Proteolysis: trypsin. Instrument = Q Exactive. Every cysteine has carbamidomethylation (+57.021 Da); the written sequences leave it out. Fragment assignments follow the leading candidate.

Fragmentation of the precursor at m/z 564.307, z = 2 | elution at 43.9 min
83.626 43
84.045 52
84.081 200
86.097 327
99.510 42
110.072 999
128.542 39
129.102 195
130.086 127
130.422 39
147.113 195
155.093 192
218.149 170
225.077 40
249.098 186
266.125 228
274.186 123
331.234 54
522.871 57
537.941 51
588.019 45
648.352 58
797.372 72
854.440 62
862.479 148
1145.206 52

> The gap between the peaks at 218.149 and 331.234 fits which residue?
The observed gap, 113.085, agrees with the residue mass of leucine or isoleucine (L/I), 113.084.

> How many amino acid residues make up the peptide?
10 residues long.

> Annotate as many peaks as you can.
y1 +K 147.113 | y2 +A 218.149 | y3 +L 331.234 | y6 +SET 648.352 | y8 +TL 862.479 | b2 +HQ 266.125 | b7 797.372 | y1-H2O 129.102 | y1-NH3 130.086 | b2-NH3 249.098 | imm(E-H2O) 84.045 | imm(K-NH3) 84.081 | imm(L/I) 86.097 | imm(H) 110.072

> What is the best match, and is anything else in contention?
HQTLSETLAK
Posterior probability: 99%
Runners-up: none close